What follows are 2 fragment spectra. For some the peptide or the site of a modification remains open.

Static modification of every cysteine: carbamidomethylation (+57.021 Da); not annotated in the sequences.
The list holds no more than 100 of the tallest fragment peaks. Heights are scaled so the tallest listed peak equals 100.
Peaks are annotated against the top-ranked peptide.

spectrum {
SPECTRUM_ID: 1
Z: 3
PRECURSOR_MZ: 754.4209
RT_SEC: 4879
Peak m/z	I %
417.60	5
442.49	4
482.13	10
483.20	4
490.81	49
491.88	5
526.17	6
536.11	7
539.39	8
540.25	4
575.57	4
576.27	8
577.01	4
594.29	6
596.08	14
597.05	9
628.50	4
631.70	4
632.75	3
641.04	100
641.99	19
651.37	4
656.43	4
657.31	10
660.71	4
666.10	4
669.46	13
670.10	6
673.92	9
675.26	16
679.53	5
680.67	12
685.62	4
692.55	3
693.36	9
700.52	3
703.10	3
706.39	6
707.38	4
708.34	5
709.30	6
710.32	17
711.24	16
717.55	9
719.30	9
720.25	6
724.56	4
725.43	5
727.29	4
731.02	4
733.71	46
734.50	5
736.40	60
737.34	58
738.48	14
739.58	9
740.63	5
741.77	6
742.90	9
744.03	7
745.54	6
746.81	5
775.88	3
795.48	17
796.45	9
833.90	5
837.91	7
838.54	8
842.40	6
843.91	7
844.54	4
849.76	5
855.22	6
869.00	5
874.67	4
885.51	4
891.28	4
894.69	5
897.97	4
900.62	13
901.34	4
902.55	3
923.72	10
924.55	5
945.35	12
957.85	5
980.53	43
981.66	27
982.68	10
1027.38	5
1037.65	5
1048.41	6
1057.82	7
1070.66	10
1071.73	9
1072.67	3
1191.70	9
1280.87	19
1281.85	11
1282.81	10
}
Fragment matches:
641.04  b12 2+
669.46  b13 2+
680.67  y14 2+
733.71  b14 2+
1070.66  b10
1191.70  y12
1280.87  b12
1281.85  b12 M+1
Leading candidate: AAYQQVIQPALPGQPLPGASVR
Probability correct: 0.85
Runners-up: something unlisted, 0.15
Mods: none

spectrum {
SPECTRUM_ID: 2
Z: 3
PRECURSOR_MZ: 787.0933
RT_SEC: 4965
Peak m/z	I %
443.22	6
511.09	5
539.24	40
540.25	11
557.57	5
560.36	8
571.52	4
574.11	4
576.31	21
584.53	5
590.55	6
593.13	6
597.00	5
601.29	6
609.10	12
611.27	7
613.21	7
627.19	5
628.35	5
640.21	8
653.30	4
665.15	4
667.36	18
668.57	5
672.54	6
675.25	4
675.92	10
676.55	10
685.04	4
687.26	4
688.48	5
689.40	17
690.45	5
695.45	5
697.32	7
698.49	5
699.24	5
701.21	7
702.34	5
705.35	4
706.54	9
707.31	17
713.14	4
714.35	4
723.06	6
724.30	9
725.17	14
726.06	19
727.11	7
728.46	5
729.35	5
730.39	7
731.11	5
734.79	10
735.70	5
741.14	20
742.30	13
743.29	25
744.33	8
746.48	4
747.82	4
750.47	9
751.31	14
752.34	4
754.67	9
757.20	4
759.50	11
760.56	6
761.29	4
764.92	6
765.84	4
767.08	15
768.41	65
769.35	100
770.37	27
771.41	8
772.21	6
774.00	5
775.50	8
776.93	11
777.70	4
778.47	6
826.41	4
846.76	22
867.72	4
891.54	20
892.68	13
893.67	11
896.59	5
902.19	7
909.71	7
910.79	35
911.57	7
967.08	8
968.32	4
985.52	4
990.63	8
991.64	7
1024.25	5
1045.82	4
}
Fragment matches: no assignments
Leading candidate: no reliable match

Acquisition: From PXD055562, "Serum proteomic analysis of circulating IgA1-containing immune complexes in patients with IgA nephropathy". Material from Homo sapiens was analysed. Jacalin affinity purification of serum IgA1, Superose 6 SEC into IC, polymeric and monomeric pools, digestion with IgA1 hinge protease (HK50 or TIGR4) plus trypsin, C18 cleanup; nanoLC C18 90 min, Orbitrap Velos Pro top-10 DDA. Protein digestion was performed with trypsin. Instrument of acquisition: LTQ Orbitrap Velos. Fragment masses are of low resolution, good to about 0.5 m/z.